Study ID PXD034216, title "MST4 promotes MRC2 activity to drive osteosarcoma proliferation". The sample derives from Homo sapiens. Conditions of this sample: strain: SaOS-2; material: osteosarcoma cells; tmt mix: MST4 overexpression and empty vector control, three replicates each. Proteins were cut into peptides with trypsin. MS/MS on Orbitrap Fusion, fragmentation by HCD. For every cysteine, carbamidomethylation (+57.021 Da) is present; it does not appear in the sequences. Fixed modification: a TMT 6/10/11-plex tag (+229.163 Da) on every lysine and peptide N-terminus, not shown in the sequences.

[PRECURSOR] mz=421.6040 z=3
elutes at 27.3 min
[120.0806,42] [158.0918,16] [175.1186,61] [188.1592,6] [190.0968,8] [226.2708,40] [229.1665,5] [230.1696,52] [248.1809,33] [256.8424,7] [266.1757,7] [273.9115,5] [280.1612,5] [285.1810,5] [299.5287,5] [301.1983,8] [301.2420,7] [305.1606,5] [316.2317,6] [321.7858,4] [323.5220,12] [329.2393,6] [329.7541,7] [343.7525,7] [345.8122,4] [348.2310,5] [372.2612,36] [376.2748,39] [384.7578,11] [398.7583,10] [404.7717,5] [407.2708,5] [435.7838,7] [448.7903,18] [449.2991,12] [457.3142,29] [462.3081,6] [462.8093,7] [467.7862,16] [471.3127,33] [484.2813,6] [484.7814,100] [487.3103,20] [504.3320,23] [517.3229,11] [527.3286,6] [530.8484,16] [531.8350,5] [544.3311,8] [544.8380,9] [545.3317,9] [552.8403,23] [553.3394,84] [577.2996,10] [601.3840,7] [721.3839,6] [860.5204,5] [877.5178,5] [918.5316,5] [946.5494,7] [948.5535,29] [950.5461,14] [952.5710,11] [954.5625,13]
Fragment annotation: 175.1186 [y1 +R], 577.2996 [y5], 467.7862 [y6++ +K], 329.2393 [b1 +V], 343.7525 [b2++ +K], 372.2612 [b3++ +G], 471.3127 [b5++ +PT], 544.8380 [b6++ +F], 158.0918 [y1-NH3], 305.1606 [y2-NH3], 462.3081 [b5-H2O++], 301.2420 [a1], 120.0806 [imm. F], 230.1696 [tag ion], 462.8093 [b5-H2O++ isotope]
Putative peptide: VKGPTFR
ID confidence: 90%
Mods: only the fixed ones
Chemical formula: C53[13C]8H101N13[15N]2O13
Calculated mass: 1261.7912 Da
Precursor error: -0.8 ppm
Matched intensity: 30%
Backbone bonds with an ion: 5 of 6
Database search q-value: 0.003
From protein: Chromodomain-helicase-DNA-binding protein 1 (CHD1, O14646)
Residues: 1197-1203
Measured neutral mass: 1261.790 Da
Residues the ladder does not order: P4-T5